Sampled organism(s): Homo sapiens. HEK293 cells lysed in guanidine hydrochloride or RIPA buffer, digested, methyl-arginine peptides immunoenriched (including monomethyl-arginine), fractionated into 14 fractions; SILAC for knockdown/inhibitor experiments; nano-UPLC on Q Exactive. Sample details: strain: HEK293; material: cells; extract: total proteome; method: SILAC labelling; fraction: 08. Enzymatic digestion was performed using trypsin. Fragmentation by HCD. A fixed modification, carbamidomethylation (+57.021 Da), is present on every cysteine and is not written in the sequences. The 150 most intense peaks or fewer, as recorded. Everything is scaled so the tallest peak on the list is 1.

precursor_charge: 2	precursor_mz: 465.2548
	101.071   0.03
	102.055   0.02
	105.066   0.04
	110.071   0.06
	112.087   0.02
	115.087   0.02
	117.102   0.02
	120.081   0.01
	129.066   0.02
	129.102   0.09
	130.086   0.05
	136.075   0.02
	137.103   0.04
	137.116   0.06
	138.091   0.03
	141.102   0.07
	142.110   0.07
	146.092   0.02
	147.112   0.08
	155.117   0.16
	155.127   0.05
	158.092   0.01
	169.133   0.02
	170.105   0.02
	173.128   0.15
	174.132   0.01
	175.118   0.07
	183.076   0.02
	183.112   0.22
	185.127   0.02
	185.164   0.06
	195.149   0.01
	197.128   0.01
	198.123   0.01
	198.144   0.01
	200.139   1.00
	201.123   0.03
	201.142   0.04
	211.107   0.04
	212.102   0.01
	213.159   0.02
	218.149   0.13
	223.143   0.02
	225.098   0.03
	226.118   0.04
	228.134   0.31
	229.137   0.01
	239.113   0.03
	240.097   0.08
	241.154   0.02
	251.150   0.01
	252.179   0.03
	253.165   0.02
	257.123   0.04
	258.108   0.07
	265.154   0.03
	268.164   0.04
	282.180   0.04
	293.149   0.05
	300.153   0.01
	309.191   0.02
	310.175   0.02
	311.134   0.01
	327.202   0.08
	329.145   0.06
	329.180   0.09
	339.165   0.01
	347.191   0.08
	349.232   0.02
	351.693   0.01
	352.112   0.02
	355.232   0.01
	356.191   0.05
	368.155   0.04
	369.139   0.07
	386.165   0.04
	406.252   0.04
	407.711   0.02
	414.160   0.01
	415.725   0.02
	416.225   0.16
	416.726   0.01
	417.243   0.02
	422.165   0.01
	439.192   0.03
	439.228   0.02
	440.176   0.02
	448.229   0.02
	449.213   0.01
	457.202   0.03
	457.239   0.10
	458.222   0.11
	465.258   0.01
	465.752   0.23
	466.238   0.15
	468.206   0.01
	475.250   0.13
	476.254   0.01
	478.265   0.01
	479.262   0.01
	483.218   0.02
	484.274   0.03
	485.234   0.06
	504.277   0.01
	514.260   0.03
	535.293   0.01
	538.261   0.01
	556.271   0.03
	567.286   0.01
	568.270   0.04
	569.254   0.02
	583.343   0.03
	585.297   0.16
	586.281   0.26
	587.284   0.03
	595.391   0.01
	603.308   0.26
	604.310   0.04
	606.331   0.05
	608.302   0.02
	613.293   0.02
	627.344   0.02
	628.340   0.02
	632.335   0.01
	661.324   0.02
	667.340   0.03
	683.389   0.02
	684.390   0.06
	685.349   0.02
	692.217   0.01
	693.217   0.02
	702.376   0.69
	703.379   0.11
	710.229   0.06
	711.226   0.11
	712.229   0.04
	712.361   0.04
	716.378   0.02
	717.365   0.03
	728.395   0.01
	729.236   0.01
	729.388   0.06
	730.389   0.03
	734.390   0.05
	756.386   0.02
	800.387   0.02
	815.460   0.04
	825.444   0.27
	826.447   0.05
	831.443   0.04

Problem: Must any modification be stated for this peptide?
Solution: None to report.

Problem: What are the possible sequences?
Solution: {"NLVQQEAK": 0.99}

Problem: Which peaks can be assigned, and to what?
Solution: 101.071 immonium Q; 102.055 immonium E; 129.102 y1-H2O; 130.086 y1-NH3; 147.112 y1; 185.164 int. LV-CO; 200.139 a2; 201.123 y2-NH3; 201.142 a2 M+1; 211.107 b2-NH3; 213.159 int. LV; 218.149 y2; 228.134 b2; 229.137 b2 M+1; 240.097 int. QE-H2O; 257.123 int. QQ; 258.108 int. QE; 293.149 y5-H2O^2; 309.191 b3-H2O; 310.175 b3-NH3; 311.134 int. QEA-H2O; 327.202 b3; 329.145 int. QEA; 329.180 y3-H2O; 347.191 y3; 351.693 y6^2; 356.191 int. VQQ; 368.155 int. QQE-H2O; 386.165 int. QQE; 457.202 int. QQEA; 457.239 y4-H2O; 458.222 y4-NH3; 465.258 prec^2; 475.250 y4; 476.254 y4 M+1; 485.234 int. VQQE; 585.297 y5-H2O; 586.281 y5-NH3; 587.284 y5-NH3 M+1; 603.308 y5; 604.310 y5 M+1; 685.349 y6-NH3; 702.376 y6; 703.379 y6 M+1; 712.361 b6; 815.460 y7

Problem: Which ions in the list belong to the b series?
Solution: b2, b3 and b6.

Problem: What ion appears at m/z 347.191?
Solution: m/z: 347.191 | Ion: y3 | Description: the last 3 residues (EAK), charge 1+